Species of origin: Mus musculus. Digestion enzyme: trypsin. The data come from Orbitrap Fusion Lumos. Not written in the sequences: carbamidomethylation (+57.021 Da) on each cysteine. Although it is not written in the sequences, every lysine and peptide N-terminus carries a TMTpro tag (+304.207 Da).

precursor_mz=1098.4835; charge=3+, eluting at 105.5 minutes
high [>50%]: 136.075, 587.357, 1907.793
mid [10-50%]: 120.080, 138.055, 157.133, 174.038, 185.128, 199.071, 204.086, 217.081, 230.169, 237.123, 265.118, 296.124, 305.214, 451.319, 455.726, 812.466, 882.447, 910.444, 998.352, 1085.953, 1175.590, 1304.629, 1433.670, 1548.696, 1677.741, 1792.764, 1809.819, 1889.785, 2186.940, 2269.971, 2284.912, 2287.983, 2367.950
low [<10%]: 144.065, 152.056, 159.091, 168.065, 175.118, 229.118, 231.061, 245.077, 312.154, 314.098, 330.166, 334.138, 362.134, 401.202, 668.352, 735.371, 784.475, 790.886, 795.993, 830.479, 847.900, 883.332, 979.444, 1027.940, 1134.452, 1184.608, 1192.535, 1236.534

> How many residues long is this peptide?
It has 26 residues.

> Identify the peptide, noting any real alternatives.
GRS[+79.9663]PQPPAEEDEDDFDDTLVAIDTYN - 99%

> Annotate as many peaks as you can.
Imm-F	120.080
Imm-Y	136.075
internal-AI-28	157.133
internal-AI	185.128
internal-DT-18	199.071
internal-DT	217.081
internal-ID	229.118
internal-DD	231.061
internal-TY-28	237.123
internal-ED	245.077
internal-TY	265.118
y2	296.124
tag ion	305.214
internal-DTL-18	312.154
internal-DTL	330.166
internal-AIDT	401.202
b5^2	455.726
b3-98	587.357
b10-98^2	668.352
b5-98	812.466
b13-98^2	847.900
a5	882.447
b5	910.444
b15^2	1027.940
b17-17^2	1134.452
b8	1175.590
b9	1304.629
b10	1433.670
b11	1548.696
b12	1677.741
b13	1792.764
b14-98	1809.819
b14-18	1889.785
b14	1907.793
b17-98	2186.940
b17	2284.912
b18-98	2287.983
b18-18	2367.950